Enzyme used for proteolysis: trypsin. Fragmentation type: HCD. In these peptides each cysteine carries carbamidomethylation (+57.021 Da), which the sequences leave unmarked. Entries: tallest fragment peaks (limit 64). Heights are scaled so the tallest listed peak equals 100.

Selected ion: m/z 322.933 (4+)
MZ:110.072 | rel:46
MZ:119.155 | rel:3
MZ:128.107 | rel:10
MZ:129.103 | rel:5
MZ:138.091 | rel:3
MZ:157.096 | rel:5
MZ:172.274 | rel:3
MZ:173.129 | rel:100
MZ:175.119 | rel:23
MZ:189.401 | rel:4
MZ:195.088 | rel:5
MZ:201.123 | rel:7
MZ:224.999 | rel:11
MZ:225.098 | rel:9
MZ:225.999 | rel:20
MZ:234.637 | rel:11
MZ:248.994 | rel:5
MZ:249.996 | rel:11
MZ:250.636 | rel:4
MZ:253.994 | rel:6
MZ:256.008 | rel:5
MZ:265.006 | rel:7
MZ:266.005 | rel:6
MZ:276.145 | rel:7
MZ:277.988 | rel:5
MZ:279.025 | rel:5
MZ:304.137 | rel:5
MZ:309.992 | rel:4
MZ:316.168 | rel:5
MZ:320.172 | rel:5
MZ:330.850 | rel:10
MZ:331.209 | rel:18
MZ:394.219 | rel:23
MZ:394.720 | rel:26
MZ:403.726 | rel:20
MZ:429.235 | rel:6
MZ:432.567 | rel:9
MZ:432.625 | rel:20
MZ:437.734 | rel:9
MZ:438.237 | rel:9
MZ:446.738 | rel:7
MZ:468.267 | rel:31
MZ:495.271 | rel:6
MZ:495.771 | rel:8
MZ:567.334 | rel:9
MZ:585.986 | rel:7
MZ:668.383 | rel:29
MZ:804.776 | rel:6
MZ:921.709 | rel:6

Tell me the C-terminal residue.
Residue: arginine (R).

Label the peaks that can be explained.
y1 +R 175.119 | y3 +GV 331.209 | y4 +H 468.267 | y4^2 234.637 | y5 +V 567.334 | y6 +T 668.383 | y8^2 +SH 446.738 | y9^2 +P 495.271 | b2 +VT 201.123 | b9^3 320.172 | y7-18^2 394.219 | y8-18^2 437.734 | a2 173.129 | internal GV-28 129.103 | internal GV 157.096 | internal HG 195.088 | internal SH 225.098 | imm H 110.072 | y8-18^2 iso1 438.237

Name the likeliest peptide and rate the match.
VTVPSHTVHGVR
Match confidence: confident, 99%
Lower-ranked matches: n/a